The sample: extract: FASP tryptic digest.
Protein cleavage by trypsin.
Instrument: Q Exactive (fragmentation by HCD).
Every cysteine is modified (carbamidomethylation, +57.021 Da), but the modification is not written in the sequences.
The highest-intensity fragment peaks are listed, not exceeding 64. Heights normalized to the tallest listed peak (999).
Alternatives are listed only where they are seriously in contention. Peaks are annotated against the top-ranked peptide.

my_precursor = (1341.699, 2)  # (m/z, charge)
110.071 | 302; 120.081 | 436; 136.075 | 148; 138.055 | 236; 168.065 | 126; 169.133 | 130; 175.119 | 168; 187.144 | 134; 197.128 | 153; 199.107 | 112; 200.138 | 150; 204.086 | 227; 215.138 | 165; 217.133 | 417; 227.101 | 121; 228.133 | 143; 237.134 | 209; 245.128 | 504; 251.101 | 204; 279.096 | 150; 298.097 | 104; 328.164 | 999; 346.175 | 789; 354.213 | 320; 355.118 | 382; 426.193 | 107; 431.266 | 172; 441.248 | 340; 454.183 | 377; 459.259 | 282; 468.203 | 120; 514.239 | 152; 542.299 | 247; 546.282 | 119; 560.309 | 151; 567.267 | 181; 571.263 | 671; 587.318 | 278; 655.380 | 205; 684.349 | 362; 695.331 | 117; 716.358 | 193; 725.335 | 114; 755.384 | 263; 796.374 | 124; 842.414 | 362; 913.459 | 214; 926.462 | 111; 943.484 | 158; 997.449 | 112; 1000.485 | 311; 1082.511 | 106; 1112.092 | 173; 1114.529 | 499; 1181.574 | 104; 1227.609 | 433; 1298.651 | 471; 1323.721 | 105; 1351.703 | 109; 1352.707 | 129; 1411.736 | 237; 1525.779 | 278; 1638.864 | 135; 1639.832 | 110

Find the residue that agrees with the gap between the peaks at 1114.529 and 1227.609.
The gap comes to 113.080. The residue that fits is leucine or isoleucine (L/I), residue mass 113.084.

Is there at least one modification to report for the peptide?
Negative.

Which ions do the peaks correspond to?
110.07 -> Imm-H, 120.08 -> Imm-F, 187.14 -> a2+, 197.13 -> b2-H2O+, 199.11 -> int. TP, 200.14 -> int. NL-CO, 215.14 -> b2+, 217.13 -> int. PF-CO, 228.13 -> int. NL, 237.13 -> int. HV, 245.13 -> int. PF, 298.10 -> int. CH, 328.16 -> int. TPF-H2O, 346.18 -> int. TPF, 354.21 -> y3+, 355.12 -> int. GCH, 431.27 -> a4+, 441.25 -> b4-H2O+, 454.18 -> int. GCHV, 459.26 -> b4+, 468.20 -> int. IGCH, 514.24 -> y4+, 542.30 -> b5-H2O+, 560.31 -> b5+, 571.26 -> y5+, 587.32 -> int. PFTIQ, 655.38 -> b6-H2O+, 684.35 -> y6+, 716.36 -> int. PFTIQE, 755.38 -> y7+, 842.41 -> y8+, 913.46 -> y9+, 1000.49 -> y10+, 1114.53 -> y11+, 1227.61 -> y12+, 1298.65 -> y13+, 1411.74 -> y14+, 1525.78 -> y15+, 1638.86 -> y16+

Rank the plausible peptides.
LTPFTIQENLNLALNSASAIGCHVV (confidence 0.99)

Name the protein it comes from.
Plastin-2 (LCP1, P13796, Homo sapiens), residues 185 to 209.